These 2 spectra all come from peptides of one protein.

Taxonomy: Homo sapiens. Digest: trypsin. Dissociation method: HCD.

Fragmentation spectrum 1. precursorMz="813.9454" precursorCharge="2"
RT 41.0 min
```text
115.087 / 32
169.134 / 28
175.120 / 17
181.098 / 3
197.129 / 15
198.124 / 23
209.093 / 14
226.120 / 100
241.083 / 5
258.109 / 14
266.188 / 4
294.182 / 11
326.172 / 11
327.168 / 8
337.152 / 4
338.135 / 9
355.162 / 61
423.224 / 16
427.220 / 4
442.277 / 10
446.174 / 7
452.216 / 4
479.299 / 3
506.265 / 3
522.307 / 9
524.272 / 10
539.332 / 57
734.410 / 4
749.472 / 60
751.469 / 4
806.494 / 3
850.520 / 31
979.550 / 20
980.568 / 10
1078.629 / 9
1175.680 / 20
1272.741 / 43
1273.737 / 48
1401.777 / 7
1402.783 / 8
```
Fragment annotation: y1 +R (175.12); y4 +PGL (442.28); y5 +P (539.33); y7 +PL (749.47); y8 +T (850.52); y10 +VE (1078.63); y11 +P (1175.68); y12 +P (1272.74); y13 +E (1401.78); b2 +PQ (226.12); b3 +E (355.16); b4 +P (452.22); y5-NH3 (522.31); b2-NH3 (209.09); b3-H2O (337.15); b3-NH3 (338.14); a2 (198.12); a3 (327.17); PV-CO internal (169.13); PV internal (197.13); QE internal (258.11); PPV internal (294.18); PVE internal (326.17); EPPV internal (423.22); PVET internal (427.22); PPVET internal (524.27); y12 M+1 (1273.74); y13 M+1 (1402.78)
Top candidate: PQEPPVETPLPPGLR [0.99]

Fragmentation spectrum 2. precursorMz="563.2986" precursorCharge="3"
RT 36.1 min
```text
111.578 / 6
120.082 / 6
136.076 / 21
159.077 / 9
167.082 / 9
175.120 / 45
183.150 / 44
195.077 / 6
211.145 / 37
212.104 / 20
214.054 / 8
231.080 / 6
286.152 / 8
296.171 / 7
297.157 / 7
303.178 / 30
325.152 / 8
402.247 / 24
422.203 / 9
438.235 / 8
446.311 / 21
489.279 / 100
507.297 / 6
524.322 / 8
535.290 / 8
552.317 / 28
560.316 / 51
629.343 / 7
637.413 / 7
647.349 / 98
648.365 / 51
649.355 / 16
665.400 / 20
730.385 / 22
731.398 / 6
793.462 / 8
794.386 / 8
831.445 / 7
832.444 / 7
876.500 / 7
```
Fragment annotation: y1 +R (175.12); y2 +Q (303.18); y3 +V (402.25); y4 +S (489.28); y5 +A (560.32); y6 +S (647.35); y7 +M(+15.99) (794.39); b2 +LP (211.15); b6 (552.32); b7 +I (665.40); b8 +Q (793.46); y2-NH3 (286.15); y6-H2O (629.34); y7-CH4SO (730.39); b6-NH3 (535.29); b9-H2O (876.50); a2 (183.15); a6 (524.32); SA internal (159.08)
Top candidate: LPLGNGIQTM(+15.99)SASVQR [0.99]

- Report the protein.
  Autoimmune regulator (AIRE, O43918).

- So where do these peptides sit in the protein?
  LPLGNGIQTMSASVQR (175-190), PQEPPVETPLPPGLR (357-371).

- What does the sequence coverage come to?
  The coverage comes to 31 of 545 residues, or 6%.